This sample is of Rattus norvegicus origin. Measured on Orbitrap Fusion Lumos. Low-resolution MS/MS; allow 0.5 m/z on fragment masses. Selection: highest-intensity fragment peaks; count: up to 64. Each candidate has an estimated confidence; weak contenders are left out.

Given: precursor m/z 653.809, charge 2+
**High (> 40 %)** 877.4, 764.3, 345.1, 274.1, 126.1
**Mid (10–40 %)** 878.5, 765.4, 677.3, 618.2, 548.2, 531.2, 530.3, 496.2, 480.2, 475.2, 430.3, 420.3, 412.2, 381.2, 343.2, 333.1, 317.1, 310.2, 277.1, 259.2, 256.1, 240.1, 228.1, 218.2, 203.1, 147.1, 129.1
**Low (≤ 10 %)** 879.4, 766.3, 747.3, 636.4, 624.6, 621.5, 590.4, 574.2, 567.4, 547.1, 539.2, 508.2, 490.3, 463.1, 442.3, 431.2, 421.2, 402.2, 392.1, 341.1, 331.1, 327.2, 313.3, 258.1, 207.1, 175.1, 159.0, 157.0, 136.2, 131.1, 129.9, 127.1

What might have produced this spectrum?
SDGK[+42.0106]ISEQSDAK - 99%

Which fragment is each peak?
129.1: y1-H2O | 147.1: y1 | 175.1: a2 | 203.1: b2 | 218.2: y2 | 333.1: y3 | 412.2: b4-H2O | 420.3: y4 | 421.2: y4 isotope | 430.3: b4 or y8-H2O++ | 548.2: y5 | 677.3: y6 | 747.3: y7-NH3 | 764.3: y7 | 765.4: y7 isotope | 877.4: y8 | 878.5: y8 isotope

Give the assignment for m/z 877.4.
m/z 877.4, ion y8, the last 8 residues (ISEQSDAK), charge 1+.

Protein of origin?
ATP synthase F(1) complex subunit alpha, mitochondrial (Atp5f1a, P15999), residues 528 to 539.